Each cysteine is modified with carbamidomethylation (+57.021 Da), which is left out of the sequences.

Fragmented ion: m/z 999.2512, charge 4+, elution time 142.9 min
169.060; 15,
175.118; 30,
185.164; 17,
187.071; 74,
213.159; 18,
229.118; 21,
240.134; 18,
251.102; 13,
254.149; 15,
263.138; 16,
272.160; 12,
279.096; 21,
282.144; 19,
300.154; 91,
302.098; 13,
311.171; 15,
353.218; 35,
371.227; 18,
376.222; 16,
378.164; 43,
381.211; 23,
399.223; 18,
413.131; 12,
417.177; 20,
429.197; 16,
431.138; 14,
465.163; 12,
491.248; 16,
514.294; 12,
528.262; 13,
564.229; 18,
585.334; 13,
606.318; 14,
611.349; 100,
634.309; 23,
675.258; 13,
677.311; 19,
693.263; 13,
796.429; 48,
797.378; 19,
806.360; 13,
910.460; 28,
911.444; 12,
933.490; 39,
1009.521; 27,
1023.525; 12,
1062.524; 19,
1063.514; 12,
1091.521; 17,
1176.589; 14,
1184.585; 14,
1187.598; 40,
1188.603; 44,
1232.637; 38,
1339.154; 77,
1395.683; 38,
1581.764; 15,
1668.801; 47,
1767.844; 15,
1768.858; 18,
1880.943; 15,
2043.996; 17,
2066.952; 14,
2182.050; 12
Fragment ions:
m/z 175.12: y(1)
m/z 514.29: y(4)
m/z 611.35: y(5)
m/z 796.43: y(7)
m/z 933.49: y(8)
m/z 1062.52: y(9)
m/z 1232.64: y(11)
m/z 1395.68: y(12)
m/z 1581.76: y(13)
m/z 1668.80: y(14)
m/z 1767.84: y(15)
m/z 1880.94: y(16)
m/z 2044.00: y(17)
m/z 1339.15: y(23)²⁺
m/z 187.07: b(2)
m/z 300.15: b(3)
m/z 399.22: b(4)
m/z 528.26: b(5)
m/z 169.06: b(2)-H2O
m/z 282.14: b(3)-H2O
m/z 381.21: b(4)-H2O
m/z 272.16: a(3)
m/z 371.23: a(4)
m/z 185.16: internal-LV-CO
m/z 213.16: internal-LV
m/z 229.12: internal-VE
m/z 240.13: internal-PAA
m/z 251.10: internal-DY-CO
m/z 263.14: internal-YV
m/z 279.10: internal-DY
m/z 302.10: internal-GED
m/z 311.17: internal-PAAA
m/z 353.22: internal-LPAA
m/z 376.22: internal-YVL
m/z 378.16: internal-DYV
m/z 431.14: internal-EGED
m/z 491.25: internal-DYVL
m/z 634.31: internal-PAAAWH
m/z 1768.86: y(15) iso1
Call: EGLVEGEDYVLLPAAAWHYLVSWYGLEHGQPPIER
Match probability: 99%
Elemental formula: C187H269N45O53; Monoisotopic mass: 3992.9737 Da; Precursor mass error: +0.5 ppm; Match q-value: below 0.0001; Protein match: Ubiquitin carboxyl-terminal hydrolase 11 (USP11, P51784); Taxon: Homo sapiens; Precursor neutral mass: 3992.976 Da

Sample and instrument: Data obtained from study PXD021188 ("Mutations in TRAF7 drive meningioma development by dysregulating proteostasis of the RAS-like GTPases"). Sample source (organism): Homo sapiens. Recorded for this sample: material: primary meningeal cells; extract: tryptic digest, total proteome. Digested with trypsin. Recorded on Q Exactive HF.